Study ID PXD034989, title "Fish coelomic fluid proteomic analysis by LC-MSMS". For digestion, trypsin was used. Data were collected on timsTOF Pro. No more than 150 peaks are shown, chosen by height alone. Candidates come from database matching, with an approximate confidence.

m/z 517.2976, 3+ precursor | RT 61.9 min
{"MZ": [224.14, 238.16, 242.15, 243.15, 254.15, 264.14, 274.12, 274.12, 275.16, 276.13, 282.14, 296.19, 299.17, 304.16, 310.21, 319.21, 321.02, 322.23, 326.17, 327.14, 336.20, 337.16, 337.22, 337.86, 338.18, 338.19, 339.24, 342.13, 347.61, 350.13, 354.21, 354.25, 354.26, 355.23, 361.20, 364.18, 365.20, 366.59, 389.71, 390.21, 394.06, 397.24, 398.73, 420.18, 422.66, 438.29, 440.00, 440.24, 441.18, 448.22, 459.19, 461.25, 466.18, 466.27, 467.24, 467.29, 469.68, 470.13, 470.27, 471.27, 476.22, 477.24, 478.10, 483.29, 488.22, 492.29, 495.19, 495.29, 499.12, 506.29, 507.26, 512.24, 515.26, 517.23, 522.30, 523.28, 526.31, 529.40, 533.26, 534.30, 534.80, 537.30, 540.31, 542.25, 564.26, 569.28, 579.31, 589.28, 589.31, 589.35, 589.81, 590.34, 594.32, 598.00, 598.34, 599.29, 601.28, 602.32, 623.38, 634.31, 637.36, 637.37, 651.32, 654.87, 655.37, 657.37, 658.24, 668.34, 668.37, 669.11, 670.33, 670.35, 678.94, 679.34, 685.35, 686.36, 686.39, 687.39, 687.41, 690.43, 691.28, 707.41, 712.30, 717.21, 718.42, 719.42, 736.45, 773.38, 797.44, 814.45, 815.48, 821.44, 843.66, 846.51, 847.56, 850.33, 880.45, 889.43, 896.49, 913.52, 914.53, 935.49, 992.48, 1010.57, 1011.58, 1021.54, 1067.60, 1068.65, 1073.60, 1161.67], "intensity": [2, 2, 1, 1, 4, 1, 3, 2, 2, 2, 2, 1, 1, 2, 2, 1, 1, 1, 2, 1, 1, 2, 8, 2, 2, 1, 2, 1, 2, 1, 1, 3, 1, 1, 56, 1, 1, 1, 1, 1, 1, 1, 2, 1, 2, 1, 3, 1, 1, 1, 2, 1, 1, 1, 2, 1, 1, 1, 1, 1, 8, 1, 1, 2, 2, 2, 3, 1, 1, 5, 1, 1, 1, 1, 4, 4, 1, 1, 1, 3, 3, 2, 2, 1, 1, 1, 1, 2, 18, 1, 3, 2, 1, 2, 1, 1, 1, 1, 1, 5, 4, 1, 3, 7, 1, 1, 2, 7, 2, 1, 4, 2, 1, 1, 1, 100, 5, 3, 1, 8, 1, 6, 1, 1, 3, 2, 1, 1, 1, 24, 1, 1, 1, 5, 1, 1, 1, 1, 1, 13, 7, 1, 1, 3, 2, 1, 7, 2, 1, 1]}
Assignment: QLLQGPVKPLDWR 99%
Mods: none | Molecular formula: C72H116N20O18 | Calculated mass: 1548.8776 Da | Error: -4.3 ppm | Matched intensity: 61% | Cleavages seen: 10 of 12 | Order taken from the database: Q1-L2, W12-R13
Peak assignments: 224.14 is b2-H2O, 242.15 is b2, 254.15 is int. GPV, 326.17 is int. PLD, 337.22 is b3-H2O, 339.24 is int. KPL, 355.23 is b3, 361.20 is y2, 398.73 is y6-H2O++, 459.19 is y3-NH3, 466.27 is b4-NH3, 476.22 is y3, 483.29 is b4, 522.30 is b5-H2O, 523.28 is b5-NH3, 534.30 is y9++, 534.80 is y9++ isotope, 540.31 is b5, 589.31 is y4, 637.36 is b6, 654.87 is y11++, 655.37 is y11++ isotope, 668.34 is y5-H2O, 686.36 is y5, 718.42 is b7-H2O, 719.42 is b7-H2O isotope, 814.45 is y6, 846.51 is b8-H2O, 896.49 is y7-NH3, 913.52 is y7, 914.53 is y7 isotope, 1010.57 is y8, 1067.60 is y9